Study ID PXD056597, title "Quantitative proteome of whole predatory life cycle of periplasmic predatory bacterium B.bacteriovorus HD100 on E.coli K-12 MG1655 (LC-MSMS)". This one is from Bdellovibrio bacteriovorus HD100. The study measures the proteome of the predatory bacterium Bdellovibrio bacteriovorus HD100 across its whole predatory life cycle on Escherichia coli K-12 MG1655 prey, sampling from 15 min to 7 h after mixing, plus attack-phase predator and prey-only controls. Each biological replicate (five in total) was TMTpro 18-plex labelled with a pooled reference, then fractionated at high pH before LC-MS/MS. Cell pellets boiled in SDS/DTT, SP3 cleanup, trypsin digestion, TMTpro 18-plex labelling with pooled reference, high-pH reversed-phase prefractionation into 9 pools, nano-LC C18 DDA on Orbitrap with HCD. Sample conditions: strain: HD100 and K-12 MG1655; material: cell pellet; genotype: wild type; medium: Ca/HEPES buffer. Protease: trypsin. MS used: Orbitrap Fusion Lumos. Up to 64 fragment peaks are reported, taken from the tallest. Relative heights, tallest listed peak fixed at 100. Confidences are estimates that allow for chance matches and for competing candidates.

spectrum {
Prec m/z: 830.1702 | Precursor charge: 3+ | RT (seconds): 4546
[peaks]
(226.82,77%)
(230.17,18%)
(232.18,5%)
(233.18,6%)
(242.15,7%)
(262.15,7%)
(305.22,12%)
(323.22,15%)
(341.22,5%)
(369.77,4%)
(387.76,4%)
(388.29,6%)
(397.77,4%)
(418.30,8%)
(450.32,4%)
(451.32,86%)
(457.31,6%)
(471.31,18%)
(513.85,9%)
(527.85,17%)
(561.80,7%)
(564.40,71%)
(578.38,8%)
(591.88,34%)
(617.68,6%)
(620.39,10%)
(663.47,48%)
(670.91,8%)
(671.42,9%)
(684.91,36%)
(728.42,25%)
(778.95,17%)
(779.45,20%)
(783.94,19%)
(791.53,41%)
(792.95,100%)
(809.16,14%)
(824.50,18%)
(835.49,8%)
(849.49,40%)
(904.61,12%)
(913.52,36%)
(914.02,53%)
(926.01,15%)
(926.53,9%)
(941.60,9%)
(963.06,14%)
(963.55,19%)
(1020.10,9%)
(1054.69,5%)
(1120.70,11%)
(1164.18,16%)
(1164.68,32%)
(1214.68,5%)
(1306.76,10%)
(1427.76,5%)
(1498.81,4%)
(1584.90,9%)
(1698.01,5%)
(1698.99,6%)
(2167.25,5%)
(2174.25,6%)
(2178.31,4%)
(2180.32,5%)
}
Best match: (tmtpro)-K(tmtpro)GFLQGESEIQVLK(tmtpro)
Posterior probability: 0.99
Mods: a TMTpro tag on the N-terminus, a TMTpro tag on K1 and a TMTpro tag on K14 | Calculated mass: 2487.4882 Da | Matched intensity: 66% | Bond coverage: 12 of 13 | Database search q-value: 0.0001 | Protein: ABC-type transporter, ATP-binding protein (Bd0341, Q6MQW2) | Residues: 10-23 | Organism: Bdellovibrio bacteriovorus | Precursor neutral mass: 2487.489 Da | Order not fixed by the main ion series: K1-G2
Peak labels: 451.32 = y1; 564.40 = y2; 663.47 = y3; 791.53 = y4; 904.61 = y5; 1120.70 = y7; 1306.76 = y9; 397.77 = b2++; 941.60 = b3; 471.31 = b3++; 1054.69 = b4; 527.85 = b4++; 591.88 = b5++; 620.39 = b6++; 684.91 = b7++; 728.42 = b8++; 1584.90 = b9; 792.95 = b9++; 849.49 = b10++; 913.52 = b11++; 963.06 = b12++; 783.94 = b9-H2O++; 824.50 = parent-NH3+++; 242.15 = internal LQ; 341.22 = internal IQV; 305.22 = whole tag; 914.02 = b11++ M+1; 963.55 = b12++ M+1